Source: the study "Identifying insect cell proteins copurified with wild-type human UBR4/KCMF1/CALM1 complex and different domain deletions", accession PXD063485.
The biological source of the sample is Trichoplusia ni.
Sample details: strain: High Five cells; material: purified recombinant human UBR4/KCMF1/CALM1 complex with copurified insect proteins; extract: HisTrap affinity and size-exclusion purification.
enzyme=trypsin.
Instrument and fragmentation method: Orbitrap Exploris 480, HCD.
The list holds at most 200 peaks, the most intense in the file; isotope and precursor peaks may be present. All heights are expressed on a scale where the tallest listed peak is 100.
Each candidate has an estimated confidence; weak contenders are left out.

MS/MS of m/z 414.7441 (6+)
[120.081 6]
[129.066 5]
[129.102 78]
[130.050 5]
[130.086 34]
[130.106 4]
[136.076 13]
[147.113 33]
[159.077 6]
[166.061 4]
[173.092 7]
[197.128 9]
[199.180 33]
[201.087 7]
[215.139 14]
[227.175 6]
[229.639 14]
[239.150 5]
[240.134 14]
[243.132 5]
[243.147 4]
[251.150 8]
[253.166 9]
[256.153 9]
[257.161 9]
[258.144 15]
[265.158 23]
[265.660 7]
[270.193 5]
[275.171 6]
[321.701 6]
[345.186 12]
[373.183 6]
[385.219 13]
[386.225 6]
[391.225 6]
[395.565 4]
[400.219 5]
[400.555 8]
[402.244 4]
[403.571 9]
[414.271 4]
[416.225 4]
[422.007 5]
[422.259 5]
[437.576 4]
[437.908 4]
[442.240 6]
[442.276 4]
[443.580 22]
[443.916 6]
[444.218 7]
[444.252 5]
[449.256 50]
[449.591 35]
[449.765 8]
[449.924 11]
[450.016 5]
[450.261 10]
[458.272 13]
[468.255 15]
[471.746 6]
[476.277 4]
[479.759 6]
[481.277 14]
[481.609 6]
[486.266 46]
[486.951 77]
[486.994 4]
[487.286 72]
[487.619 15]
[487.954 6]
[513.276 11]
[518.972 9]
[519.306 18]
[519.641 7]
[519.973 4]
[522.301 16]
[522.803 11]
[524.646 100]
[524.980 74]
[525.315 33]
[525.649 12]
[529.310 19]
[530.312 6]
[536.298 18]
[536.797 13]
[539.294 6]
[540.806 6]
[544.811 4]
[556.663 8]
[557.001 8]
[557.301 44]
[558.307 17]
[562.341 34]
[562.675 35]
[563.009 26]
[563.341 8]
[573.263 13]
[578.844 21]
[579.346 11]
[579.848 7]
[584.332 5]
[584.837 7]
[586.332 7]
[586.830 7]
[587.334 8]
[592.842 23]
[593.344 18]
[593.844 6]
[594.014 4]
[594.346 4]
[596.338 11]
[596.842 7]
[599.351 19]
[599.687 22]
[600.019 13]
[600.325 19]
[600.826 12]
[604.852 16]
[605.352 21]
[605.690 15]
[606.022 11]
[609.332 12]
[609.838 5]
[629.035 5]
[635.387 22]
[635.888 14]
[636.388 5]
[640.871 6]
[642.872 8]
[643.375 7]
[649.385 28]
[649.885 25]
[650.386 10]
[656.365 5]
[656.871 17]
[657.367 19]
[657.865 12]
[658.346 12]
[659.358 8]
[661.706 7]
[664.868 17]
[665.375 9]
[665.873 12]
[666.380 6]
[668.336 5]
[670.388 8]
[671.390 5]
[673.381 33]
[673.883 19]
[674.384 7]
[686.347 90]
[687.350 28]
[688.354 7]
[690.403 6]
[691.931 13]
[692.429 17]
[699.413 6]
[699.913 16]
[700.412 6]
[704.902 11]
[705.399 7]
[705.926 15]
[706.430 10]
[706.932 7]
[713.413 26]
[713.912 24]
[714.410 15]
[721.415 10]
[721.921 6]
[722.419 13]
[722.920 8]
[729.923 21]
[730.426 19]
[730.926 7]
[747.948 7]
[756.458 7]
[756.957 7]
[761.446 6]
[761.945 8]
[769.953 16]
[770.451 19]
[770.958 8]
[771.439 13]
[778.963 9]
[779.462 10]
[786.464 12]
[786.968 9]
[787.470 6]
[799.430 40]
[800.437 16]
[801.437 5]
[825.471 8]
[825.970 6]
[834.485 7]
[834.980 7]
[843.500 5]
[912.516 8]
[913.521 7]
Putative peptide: ILRDTAELLIHHARRQTAIQK (prob. 99%)
Modified residues: none
Formula: C108H187N37O30
Monoisotopic mass: 2482.4245 Da
Precursor mass error: -1.4 ppm
Bond coverage: 10 of 20
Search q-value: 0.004
Order taken from the database: R3-T5, H12-I19
Labelled peaks:
y1-18: 129.10
y1-17: 130.09
y1-18 13C: 130.11
y1: 147.11
a2: 199.18
b2: 227.18
y2-18: 257.16
y2-17: 258.14
y2: 275.17
int. RDT: 373.18
int. LRD: 385.22
int. LRD 13C: 386.23
b7^2: 400.22
y10^3: 403.57
int. RDTA: 444.22
y11^3: 449.26
y11^3 13C: 449.59
y11^3 13C2: 449.92
y11^3 13C3: 450.26
b4-17: 481.28
int. LRDT: 486.27
y12^3: 486.95
y12^3 13C: 487.29
y12^3 13C2: 487.62
y12^3 13C3: 487.95
y13^3: 524.65
y13^3 13C: 524.98
y13^3 13C2: 525.32
y13^3 13C3: 525.65
y14^3: 562.34
y14^3 13C: 562.68
y14^3 13C2: 563.01
y14^3 13C3: 563.34
y10-17^2: 596.34
y10-17^2 13C: 596.84
b5: 599.35
y10^2: 604.85
y15^3: 605.35
y15^3 13C: 605.69
y15^3 13C2: 606.02
y16^3: 629.04
y11-17^2: 664.87
y11-17^2 13C: 665.38
y11-17^2 13C2: 665.87
y11-17^2 13C3: 666.38
b6: 670.39
b6 13C: 671.39
y11^2: 673.38
y11^2 13C: 673.88
y11^2 13C2: 674.38
y12-17^2: 721.42
y12-17^2 13C: 721.92
y12^2: 729.92
y12^2 13C: 730.43
y12^2 13C2: 730.93
a7: 771.44
y13^2: 786.46
y13^2 13C: 786.97
y13^2 13C2: 787.47
b7: 799.43
b7 13C: 800.44
b7 13C2: 801.44
b8: 912.52
b8 13C: 913.52